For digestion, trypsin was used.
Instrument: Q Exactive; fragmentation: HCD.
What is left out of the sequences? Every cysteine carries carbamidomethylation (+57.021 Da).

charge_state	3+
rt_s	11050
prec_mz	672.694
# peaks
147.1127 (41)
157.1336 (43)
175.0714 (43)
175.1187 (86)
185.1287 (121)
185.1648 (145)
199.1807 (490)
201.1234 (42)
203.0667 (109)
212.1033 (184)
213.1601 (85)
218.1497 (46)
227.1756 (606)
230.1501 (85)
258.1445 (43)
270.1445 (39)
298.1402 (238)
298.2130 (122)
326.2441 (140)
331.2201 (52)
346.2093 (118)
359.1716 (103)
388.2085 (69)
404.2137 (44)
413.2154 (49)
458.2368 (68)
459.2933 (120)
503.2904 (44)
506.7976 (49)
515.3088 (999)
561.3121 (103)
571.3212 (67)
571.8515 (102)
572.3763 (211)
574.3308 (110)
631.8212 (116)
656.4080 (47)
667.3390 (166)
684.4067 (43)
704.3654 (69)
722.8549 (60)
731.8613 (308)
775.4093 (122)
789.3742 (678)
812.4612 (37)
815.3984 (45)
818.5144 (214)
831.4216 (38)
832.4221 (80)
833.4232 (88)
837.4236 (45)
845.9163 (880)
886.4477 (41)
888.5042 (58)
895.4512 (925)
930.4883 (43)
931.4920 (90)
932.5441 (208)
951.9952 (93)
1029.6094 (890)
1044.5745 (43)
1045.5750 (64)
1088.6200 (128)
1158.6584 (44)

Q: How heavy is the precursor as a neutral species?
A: 2015.060 Da. Working: subtract the proton mass 1.00728 from the m/z, then multiply by 3.

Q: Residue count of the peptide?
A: It contains 18 residues.

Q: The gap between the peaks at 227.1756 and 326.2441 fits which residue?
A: A difference of 99.0685 is observed; it matches valine (V), residue mass 99.0684.

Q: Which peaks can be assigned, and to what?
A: 175.12 y1; 331.22 y2; 561.31 y4; 775.41 y6; 388.21 y6++; 631.82 y11++; 667.34 y12++; 731.86 y13++; 789.37 y14++; 845.92 y15++; 895.45 y16++; 952.00 y17++; 227.18 b2; 326.24 b3; 722.85 y13-H2O++; 886.45 y16-H2O++; 199.18 a2; 157.13 int. AL-CO; 185.13 int. AL; 185.16 int. LV-CO; 213.16 int. LV

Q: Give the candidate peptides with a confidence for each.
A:
1. LLVLDEATSALDVDTERR, 99%

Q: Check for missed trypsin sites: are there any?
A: 1, after R17.

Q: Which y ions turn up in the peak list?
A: y1, y2, y4, y6, y11, y12, y13, y14, y15, y16 and y17.